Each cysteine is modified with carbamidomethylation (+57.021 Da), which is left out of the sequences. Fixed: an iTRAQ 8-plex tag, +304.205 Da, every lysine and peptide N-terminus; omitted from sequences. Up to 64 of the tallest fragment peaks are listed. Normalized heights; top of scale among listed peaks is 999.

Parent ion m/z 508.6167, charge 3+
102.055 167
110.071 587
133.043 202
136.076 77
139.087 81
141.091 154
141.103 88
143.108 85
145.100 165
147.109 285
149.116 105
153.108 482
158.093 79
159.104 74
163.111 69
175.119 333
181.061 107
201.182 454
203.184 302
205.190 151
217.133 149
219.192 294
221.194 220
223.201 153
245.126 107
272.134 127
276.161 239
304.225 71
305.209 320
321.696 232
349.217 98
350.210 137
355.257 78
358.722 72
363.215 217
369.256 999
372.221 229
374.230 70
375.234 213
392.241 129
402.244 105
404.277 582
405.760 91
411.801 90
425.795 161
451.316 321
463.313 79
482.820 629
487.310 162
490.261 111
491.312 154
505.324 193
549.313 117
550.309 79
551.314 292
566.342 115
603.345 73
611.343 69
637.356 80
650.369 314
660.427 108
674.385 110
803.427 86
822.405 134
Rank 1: VM[+15.9949]VAEALDISR (99%)
Modified residues: oxidation on M2; Elemental formula: C58[13C]7H114N17[15N]O21S; Intensity explained: 17%; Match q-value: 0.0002
Peak annotations:
y1	175.119
y3	375.234
y4	490.261
y5	603.345
y6	674.385
y7	803.427
b1	404.277
b2	551.314
y1-NH3	158.093
y2-NH3	245.126
imm E	102.055

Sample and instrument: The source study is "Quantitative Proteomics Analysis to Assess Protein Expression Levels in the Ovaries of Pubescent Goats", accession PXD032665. Organism of origin: Capra hircus. The sample: strain: Anhui white goat; material: ovary; itraq mix: prepubertal and pubertal ovaries. Proteolytic enzyme: trypsin. Instrument used: Q Exactive HF.